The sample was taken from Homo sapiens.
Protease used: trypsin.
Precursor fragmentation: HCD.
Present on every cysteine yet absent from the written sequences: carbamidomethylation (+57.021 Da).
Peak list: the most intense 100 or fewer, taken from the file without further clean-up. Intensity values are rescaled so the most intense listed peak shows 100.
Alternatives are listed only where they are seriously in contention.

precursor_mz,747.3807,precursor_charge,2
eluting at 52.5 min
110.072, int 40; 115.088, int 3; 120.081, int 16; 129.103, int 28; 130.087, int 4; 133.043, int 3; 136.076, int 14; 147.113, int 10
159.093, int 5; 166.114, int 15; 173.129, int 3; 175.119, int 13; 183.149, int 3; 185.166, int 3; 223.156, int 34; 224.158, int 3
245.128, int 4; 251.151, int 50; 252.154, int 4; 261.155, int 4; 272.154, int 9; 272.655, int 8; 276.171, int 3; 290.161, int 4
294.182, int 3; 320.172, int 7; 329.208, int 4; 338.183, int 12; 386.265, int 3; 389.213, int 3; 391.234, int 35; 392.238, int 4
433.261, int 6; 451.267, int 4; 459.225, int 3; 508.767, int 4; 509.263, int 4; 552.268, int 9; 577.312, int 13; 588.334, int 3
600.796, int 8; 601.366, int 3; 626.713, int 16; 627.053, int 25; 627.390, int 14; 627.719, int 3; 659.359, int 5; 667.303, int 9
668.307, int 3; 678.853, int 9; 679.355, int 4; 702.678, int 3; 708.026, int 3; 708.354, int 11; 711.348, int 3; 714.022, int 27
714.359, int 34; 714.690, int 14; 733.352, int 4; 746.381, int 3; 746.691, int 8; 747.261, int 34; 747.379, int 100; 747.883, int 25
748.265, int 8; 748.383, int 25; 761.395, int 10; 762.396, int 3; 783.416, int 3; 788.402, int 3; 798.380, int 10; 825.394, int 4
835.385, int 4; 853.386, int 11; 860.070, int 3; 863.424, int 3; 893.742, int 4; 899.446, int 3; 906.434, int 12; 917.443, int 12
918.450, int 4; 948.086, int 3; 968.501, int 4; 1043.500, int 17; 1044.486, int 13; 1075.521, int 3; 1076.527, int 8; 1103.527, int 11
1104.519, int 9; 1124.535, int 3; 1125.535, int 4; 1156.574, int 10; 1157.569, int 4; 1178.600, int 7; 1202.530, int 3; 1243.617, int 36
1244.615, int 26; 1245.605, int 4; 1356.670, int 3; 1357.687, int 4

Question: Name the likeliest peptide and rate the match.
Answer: HLSIHAEEWPFK [near certain]

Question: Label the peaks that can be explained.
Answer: 747.379 parent^2, 251.151 b2, 110.072 imm(H), 1243.617 y10, 391.234 y3, 223.156 a2, 129.103 y1-18, 1244.615 y10 iso1, 748.383 parent^2 iso2, 747.883 parent^2 iso1, 1043.500 y8, 120.081 imm(F), 577.312 y4, 906.434 y7, 917.443 b8, 338.183 b3, 1103.527 b9, 1156.574 y9, 147.113 y1, 552.268 b9^2, 678.853 y11^2, 600.796 b10^2, 320.172 b3-18, 433.261 b4-18, 159.093 imm(W), 659.359 b6, 245.128 internal-PF, 918.450 b8 iso1, 835.385 y6, 451.267 b4, 1157.569 y9 iso1, 130.087 y1-17, 392.238 y3 iso1, 679.355 y11^2 iso1, 252.154 b2 iso1, 1356.670 y11, 788.402 b7, 294.182 y2, 588.334 b5, 459.225 b8^2, 224.158 a2 iso1, 276.171 y2-18, 899.446 b8-18